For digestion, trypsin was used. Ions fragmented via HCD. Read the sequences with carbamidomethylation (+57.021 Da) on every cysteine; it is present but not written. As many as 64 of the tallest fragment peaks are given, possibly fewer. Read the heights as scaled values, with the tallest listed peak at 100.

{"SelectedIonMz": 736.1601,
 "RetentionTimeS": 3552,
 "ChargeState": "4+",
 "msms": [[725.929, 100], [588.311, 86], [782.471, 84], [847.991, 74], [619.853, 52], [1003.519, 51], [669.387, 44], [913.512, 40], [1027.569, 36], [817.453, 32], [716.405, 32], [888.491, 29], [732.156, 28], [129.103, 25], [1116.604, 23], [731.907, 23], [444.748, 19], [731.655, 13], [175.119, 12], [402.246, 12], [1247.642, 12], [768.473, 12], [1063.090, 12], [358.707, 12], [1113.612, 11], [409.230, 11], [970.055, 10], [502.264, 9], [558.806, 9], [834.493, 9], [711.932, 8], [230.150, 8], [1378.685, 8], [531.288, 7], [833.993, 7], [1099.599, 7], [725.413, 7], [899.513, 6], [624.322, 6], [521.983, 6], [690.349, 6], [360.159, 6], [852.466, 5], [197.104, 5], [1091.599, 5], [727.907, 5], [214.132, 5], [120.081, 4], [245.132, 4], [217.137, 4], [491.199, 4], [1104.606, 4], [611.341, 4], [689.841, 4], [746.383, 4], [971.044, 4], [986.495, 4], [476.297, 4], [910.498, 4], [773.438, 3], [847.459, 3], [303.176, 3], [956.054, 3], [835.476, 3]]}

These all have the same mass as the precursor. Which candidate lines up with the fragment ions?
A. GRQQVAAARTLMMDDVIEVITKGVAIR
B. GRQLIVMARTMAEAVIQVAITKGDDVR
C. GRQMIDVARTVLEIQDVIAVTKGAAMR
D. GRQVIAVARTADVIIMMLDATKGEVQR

D = GRQVIAVARTADVIIMMLDATKGEVQR.

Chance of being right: 0.99
Fragment assignments: {"175.119": "y1", "197.104": "b2-NH3", "214.132": "b2", "217.137": "internal IM-CO", "230.150": "internal TK", "245.132": "internal IM", "303.176": "y2", "358.707": "y6++", "360.159": "internal MLD", "402.246": "y3", "409.230": "y7++", "444.748": "y8++", "476.297": "b9++", "491.199": "internal MMLD", "502.264": "y9++", "521.983": "b15+++", "531.288": "y4", "558.806": "y10++", "588.311": "y5", "611.341": "b12-NH3++", "619.853": "b12++", "624.322": "y11++", "669.387": "b13++", "689.841": "y12++", "716.405": "y6", "725.929": "b14++", "731.655": "prec-H2O++++", "731.907": "prec-NH3++++", "732.156": "prec-NH3++++ isotope", "746.383": "y13++", "782.471": "b15++", "817.453": "y7", "847.459": "b24+++", "847.991": "b16++", "852.466": "y15++", "888.491": "y8", "913.512": "b17++", "970.055": "b18++", "986.495": "y9-NH3", "1003.519": "y9", "1027.569": "b19++", "1063.090": "b20++", "1104.606": "b21-H2O++", "1113.612": "b21++", "1116.604": "y10", "1247.642": "y11", "1378.685": "y12"}